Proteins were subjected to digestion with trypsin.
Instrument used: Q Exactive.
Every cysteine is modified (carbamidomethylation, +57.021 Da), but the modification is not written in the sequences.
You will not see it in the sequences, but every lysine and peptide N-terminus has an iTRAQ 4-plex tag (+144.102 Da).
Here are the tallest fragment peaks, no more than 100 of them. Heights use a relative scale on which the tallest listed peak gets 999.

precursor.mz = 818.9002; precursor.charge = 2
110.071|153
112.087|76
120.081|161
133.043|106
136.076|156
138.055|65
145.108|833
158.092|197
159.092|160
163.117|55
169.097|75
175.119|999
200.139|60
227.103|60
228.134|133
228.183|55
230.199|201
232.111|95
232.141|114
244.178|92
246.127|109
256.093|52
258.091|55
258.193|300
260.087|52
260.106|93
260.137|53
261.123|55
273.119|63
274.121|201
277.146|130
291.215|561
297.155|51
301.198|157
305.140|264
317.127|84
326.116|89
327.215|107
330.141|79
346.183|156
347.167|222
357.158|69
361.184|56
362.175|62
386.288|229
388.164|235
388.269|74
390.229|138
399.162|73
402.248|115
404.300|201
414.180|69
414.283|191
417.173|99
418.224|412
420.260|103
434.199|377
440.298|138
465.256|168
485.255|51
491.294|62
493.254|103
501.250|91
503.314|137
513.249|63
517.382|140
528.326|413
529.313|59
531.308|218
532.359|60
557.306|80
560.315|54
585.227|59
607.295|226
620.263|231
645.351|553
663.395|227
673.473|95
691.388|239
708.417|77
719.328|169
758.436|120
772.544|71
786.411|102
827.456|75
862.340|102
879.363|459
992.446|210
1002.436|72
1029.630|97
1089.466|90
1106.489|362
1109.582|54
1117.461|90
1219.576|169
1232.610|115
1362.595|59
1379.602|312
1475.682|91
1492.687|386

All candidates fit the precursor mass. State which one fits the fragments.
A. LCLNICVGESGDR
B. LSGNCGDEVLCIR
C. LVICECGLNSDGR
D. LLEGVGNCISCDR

A

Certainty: almost certain
Ion assignments: imm R-NH3 at 112.087; imm C(cam) at 133.043; tag ion at 145.108; y1-NH3 at 158.092; y1 at 175.119; a1 at 230.199; b1 at 258.193; int SGD at 260.087; y2-NH3 at 273.119; int CVG at 317.127; y3-NH3 at 330.141; y3 at 347.167; int CLN at 388.164; a2 at 390.229; y4-NH3 at 417.173; b2 at 418.224; y4 at 434.199; int CLNI at 501.250; a3 at 503.314; b3 at 531.308; y6 at 620.263; b4 at 645.351; y7 at 719.328; b5 at 758.436; y8-NH3 at 862.340; y8 at 879.363; y9 at 992.446; y10-NH3 at 1089.466; y10 at 1106.489; y11 at 1219.576; y12 at 1379.602